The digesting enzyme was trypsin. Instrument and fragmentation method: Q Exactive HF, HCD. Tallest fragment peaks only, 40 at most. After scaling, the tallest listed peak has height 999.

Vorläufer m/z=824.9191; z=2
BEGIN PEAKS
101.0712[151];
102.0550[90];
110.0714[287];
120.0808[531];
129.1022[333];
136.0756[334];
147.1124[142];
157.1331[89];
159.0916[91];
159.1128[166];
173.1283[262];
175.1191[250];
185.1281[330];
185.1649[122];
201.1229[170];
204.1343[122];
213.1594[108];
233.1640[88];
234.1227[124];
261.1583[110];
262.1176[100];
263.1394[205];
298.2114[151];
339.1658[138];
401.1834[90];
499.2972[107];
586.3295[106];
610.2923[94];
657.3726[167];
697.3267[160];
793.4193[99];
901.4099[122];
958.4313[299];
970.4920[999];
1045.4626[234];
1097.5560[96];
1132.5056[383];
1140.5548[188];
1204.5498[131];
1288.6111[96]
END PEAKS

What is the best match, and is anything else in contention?
1. IALFSM(+15.99)PSEASPVQR	0.99

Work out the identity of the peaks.
101.0712 [imm(Q)]; 102.0550 [imm(E)]; 120.0808 [imm(F)]; 157.1331 [a2]; 175.1191 [y1]; 185.1281 [b2]; 298.2114 [b3]; 499.2972 [y4]; 586.3295 [y5]; 657.3726 [y6]; 970.4920 [y9]; 1140.5548 [y11-64]; 1204.5498 [y11]

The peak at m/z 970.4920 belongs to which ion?
m/z 970.4920 corresponds to y9, i.e. the last 9 residues (PSEASPVQR), charge 1+.